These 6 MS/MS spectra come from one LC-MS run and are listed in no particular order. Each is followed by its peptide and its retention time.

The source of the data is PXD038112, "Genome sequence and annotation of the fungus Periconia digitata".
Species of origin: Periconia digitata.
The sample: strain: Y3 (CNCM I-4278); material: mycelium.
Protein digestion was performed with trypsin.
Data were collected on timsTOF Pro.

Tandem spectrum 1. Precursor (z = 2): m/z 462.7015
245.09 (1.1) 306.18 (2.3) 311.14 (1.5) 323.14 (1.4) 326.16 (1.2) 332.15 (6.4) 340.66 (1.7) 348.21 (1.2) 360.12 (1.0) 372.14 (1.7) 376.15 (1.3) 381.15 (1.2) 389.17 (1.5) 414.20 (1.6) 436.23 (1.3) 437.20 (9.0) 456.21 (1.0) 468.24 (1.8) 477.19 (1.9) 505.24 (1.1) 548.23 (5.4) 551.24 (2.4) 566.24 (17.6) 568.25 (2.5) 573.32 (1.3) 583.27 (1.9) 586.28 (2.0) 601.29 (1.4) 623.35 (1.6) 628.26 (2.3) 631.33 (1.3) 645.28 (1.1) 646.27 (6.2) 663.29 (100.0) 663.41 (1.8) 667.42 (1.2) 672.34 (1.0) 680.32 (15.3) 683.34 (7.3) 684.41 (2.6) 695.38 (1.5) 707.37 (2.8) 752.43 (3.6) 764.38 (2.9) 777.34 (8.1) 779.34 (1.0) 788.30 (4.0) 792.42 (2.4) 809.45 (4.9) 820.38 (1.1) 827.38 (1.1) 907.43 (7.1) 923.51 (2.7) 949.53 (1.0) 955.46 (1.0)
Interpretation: FNPEMMR (confidence 0.98)
Ions assigned: y5 663.29 | y4 566.24 | y3 437.20 | y6 777.34 | y5^2 332.15 | y5-NH3 646.27 | y4-H2O 548.23 | y6^2 389.17 | y5-H2O^2 323.14 | y5-H2O 645.28 | b2-NH3 245.09
Retention time: 18.0 min

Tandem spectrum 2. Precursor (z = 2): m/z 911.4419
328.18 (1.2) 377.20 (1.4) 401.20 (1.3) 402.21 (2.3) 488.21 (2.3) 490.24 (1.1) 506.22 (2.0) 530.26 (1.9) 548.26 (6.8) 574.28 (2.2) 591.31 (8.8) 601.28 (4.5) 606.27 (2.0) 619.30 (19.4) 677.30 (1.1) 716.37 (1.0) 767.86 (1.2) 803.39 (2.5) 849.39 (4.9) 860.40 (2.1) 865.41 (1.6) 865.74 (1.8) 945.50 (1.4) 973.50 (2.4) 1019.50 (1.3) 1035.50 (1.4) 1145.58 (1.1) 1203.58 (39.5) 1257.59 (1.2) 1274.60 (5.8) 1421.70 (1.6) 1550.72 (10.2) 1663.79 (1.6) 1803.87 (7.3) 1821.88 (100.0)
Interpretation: TGIEFAPSGLTAANDTEK (confidence 0.99)
Ions assigned: precursor 1821.88 | y12 1203.58 | b6 619.30 | y15 1550.72 | a6 591.31 | b5 548.26 | y13 1274.60 | y8 849.39 | b6-H2O 601.28 | b8 803.39 | b10 973.50 | b9 860.40 | y5 606.27 | b5-H2O 530.26 | y14 1421.70 | y16 1663.79 | y3 377.20 | a10 945.50 | b4 401.20 | y10 1019.50 | y13-NH3 1257.59 | b12 1145.58 | y6 677.30 | b7 716.37
Retention time: 29.9 min

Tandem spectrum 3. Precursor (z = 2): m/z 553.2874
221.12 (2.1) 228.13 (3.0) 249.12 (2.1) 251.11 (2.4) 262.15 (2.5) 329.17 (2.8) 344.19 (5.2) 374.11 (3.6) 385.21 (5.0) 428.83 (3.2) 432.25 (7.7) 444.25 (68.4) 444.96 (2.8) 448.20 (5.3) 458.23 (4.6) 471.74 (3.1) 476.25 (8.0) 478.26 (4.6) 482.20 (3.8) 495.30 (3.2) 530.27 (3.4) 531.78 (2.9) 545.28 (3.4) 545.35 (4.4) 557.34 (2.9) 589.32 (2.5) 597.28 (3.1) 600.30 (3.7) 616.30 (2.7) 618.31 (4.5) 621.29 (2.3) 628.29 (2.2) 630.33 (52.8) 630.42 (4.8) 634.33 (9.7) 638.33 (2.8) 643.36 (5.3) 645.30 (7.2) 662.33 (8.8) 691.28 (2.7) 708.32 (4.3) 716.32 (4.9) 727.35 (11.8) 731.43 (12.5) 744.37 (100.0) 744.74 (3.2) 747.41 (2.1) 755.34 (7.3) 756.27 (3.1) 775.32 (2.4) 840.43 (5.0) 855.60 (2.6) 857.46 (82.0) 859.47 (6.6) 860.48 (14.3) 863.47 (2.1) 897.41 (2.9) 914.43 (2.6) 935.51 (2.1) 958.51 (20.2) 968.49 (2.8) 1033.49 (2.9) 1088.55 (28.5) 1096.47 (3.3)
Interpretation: FTLNWPTAR (confidence 0.99)
Ions assigned: y6 744.37 | y7 857.46 | y4 444.25 | y5 630.33 | y8 958.51 | y6-NH3 727.35 | a5 634.33 | b5 662.33 | b4 476.25 | b5-NH3 645.30 | b3-H2O 344.19 | y7-NH3 840.43 | b4-H2O 458.23 | b8-NH3 914.43 | a2 221.12 | b2 249.12
Retention time: 31.7 min

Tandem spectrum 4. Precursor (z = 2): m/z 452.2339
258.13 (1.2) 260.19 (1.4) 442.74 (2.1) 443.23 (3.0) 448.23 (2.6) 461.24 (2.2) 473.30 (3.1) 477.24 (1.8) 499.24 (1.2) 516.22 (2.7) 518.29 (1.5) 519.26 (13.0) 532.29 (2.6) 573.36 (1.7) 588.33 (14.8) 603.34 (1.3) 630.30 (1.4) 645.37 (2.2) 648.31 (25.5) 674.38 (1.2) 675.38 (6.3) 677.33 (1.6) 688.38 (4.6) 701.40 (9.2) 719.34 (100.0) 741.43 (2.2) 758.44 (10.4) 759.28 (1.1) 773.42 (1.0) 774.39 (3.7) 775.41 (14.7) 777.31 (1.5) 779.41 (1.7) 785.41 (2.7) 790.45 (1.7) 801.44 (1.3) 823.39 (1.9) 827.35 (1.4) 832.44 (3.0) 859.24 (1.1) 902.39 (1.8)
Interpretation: AIAEAWSR (confidence 0.99)
Ions assigned: y6 719.34 | y5 648.31 | y4 519.26 | precursor-H2O^2 443.23 | y3 448.23
Retention time: 15.9 min

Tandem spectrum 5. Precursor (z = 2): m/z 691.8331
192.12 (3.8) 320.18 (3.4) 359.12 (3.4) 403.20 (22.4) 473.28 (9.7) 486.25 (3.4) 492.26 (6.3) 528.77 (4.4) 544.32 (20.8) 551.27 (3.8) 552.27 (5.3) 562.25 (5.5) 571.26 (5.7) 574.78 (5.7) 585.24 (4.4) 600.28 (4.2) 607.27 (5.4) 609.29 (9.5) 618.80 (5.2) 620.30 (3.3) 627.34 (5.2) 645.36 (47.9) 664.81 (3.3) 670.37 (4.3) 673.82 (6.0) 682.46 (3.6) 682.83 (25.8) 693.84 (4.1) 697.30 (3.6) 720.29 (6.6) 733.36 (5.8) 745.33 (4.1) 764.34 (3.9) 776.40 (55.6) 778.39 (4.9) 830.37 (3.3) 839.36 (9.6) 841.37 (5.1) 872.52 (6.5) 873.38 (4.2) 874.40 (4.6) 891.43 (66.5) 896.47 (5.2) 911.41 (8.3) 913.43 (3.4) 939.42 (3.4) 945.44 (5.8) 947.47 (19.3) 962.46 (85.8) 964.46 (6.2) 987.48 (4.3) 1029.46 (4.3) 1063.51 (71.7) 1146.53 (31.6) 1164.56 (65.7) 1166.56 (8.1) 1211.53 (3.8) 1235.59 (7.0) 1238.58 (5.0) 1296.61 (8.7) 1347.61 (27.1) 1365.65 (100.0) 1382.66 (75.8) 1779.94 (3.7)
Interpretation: FATTADMTAALNR (confidence 0.99)
Ions assigned: y9 962.46 | precursor 1382.66 | y10 1063.51 | y8 891.43 | y11 1164.56 | y7 776.40 | y6 645.36 | precursor-H2O^2 682.83 | y5 544.32 | y4 473.28 | b8 839.36 | y12-H2O^2 609.29 | y12 1235.59 | b7-H2O 720.29 | y9-NH3 945.44 | b6 607.27 | y8-NH3 874.40
Retention time: 27.4 min

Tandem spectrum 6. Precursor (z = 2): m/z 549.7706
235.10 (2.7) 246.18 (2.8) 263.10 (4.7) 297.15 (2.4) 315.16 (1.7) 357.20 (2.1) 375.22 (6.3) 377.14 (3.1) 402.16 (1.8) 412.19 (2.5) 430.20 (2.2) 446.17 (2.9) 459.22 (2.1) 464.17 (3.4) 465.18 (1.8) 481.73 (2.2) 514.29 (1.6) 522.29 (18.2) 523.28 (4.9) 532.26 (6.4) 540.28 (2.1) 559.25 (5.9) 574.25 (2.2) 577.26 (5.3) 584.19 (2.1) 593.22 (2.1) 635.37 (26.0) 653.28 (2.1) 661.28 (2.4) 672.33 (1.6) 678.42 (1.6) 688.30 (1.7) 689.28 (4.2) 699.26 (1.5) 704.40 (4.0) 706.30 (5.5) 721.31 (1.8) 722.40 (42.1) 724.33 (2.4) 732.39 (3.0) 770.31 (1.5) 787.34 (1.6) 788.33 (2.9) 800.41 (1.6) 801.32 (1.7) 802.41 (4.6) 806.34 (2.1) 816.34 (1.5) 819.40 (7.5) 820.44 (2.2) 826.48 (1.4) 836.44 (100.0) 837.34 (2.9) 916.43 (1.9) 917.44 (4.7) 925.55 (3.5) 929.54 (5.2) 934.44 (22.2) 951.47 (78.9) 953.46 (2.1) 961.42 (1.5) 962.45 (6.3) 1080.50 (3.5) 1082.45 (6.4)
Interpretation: FDNSLFEVK (confidence 0.99)
Ions assigned: y7 836.44 | y8 951.47 | y6 722.40 | y5 635.37 | y8-NH3 934.44 | y4 522.29 | y3 375.22 | b5-H2O 559.25 | b5 577.26 | b2 263.10 | y6-H2O 704.40 | b3 377.14 | y2 246.18 | a2 235.10 | y3-H2O 357.20 | int NSL 315.16
Retention time: 30.4 min